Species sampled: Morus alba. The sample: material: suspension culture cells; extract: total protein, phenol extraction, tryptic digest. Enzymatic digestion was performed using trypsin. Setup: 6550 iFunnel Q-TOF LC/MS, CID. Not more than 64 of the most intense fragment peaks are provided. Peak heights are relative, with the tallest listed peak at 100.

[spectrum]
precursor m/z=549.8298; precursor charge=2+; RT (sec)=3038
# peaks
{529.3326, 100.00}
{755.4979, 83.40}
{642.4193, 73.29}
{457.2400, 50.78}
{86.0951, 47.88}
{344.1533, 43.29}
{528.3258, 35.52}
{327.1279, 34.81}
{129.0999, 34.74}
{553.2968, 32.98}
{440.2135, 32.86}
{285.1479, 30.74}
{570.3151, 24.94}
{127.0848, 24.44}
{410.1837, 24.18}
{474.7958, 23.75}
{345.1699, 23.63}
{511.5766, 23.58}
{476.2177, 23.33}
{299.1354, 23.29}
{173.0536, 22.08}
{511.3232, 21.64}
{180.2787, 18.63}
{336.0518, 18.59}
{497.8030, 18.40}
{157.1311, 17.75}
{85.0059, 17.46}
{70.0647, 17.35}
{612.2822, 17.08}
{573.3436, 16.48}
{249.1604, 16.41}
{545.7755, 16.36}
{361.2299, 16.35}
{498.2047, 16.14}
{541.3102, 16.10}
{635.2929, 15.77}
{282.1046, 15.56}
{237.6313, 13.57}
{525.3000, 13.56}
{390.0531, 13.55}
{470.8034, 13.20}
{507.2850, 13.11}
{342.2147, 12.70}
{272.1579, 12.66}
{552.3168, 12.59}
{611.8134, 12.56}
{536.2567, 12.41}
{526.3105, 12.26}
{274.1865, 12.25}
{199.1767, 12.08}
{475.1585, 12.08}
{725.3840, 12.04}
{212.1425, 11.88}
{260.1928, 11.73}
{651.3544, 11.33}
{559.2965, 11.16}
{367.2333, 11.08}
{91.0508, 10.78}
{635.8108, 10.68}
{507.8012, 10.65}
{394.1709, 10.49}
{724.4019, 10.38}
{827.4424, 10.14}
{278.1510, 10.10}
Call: DGK[Carbamyl]LIPATLK
Reliability: 0.85
Close rivals: [Carbamyl]-DGKLIPATLK (0.05)
Precursor mass error: +0.5 ppm
Bond coverage: 5 of 9
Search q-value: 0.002
From protein: Protein groES (L484_013551, W9R2W1)
Location: 52-61
Observed mass: 1097.645 Da
Fragment assignments for the leading candidate: 70.0647: immonium P, 86.0951: immonium L/I, 129.0999: y1-H2O, 173.0536: b2, 260.1928: y2, 327.1279: b3-NH3, 344.1533: b3, 440.2135: b4-NH3, 457.2400: b4, 511.3232: y5-H2O, 529.3326: y5, 541.3102: prec-NH3++, 552.3168: b5-H2O, 553.2968: b5-NH3, 570.3151: b5, 642.4193: y6, 755.4979: y7